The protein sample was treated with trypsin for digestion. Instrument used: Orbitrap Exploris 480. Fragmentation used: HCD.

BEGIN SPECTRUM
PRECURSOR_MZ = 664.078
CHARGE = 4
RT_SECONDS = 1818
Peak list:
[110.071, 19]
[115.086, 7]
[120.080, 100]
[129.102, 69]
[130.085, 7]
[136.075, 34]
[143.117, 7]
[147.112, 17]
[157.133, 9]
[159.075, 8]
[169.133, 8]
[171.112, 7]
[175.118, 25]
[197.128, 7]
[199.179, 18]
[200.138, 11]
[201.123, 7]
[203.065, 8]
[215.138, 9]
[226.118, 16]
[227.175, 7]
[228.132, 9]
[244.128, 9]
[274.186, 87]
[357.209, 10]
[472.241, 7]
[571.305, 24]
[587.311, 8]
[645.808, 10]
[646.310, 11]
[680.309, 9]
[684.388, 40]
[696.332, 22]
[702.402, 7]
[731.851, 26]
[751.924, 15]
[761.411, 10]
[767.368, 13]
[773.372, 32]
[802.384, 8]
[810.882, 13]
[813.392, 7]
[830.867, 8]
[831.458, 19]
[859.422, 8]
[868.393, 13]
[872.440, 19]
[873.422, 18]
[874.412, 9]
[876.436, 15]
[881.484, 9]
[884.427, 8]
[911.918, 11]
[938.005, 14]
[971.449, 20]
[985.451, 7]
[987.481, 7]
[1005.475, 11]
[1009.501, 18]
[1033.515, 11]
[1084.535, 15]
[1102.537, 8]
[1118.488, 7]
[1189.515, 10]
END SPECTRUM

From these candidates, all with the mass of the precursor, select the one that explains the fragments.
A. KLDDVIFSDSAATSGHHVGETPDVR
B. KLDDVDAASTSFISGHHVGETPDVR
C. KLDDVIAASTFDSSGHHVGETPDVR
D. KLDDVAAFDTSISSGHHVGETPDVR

KLDDVIFSDSAATSGHHVGETPDVR, option A.

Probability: 0.99
Fragment matches:
m/z 175.12: y1
m/z 274.19: y2
m/z 587.31: y5
m/z 773.37: y7
m/z 872.44: y8
m/z 1009.50: y9
m/z 645.81: y12²⁺
m/z 696.33: y13²⁺
m/z 731.85: y14²⁺
m/z 767.37: y15²⁺
m/z 810.88: y16²⁺
m/z 868.39: y17²⁺
m/z 911.92: y18²⁺
m/z 985.45: y19²⁺
m/z 357.21: b3
m/z 472.24: b4
m/z 571.31: b5
m/z 684.39: b6
m/z 831.46: b7
m/z 1033.52: b9
m/z 1102.54: b10-H2O
m/z 159.08: internal SA
m/z 203.07: internal SD
m/z 226.12: internal AAT-H2O
m/z 244.13: internal AAT
m/z 110.07: imm H
m/z 120.08: imm F
m/z 646.31: y12²⁺+i